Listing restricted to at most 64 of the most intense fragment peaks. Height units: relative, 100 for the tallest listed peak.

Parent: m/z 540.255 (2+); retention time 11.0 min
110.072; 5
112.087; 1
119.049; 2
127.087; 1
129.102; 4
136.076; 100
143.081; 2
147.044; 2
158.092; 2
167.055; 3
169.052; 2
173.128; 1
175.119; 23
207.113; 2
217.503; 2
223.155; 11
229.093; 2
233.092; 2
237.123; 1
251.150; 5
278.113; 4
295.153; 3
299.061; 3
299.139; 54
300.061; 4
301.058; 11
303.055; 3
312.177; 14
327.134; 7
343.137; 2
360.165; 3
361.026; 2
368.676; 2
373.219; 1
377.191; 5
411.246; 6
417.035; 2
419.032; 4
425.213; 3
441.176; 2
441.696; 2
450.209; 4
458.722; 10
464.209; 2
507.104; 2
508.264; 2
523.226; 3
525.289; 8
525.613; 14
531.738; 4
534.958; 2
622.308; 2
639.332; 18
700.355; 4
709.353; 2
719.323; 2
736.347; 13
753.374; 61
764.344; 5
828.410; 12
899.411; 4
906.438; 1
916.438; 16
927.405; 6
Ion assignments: 175.119 is y1, 312.177 is y2, 411.246 is y3, 525.289 is y4, 639.332 is y5, 753.374 is y6, 377.191 is y6^2, 916.438 is y7, 458.722 is y7^2, 327.134 is b2, 441.176 is b3, 158.092 is y1-NH3, 295.153 is y2-NH3, 508.264 is y4-NH3, 622.308 is y5-NH3, 736.347 is y6-NH3, 368.676 is y6-NH3^2, 899.411 is y7-NH3, 450.209 is y7-NH3^2, 299.139 is a2, 531.738 is prec-NH3^2, 229.093 is internal NN, 278.113 is internal YN, 343.137 is internal NNN, 110.072 is immonium H, 112.087 is immonium R-NH3, 136.076 is immonium Y
Proposed peptide: YYNNNVHR, probability 99%
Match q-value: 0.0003; From protein: Spermidine synthase (A0A0F7SNB1); Measured neutral mass: 1078.495 Da

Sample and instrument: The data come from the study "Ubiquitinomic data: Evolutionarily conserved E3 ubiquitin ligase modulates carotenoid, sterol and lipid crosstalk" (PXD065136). Species of origin: Phaffia rhodozyma. Sample conditions: strain: CBS 6938; material: cells; time: 12 h culture; extract: K-ε-GG ubiquitin remnant peptide enrichment. The enzyme used for digestion was trypsin. Run on Q Exactive HF-X, fragmented with HCD.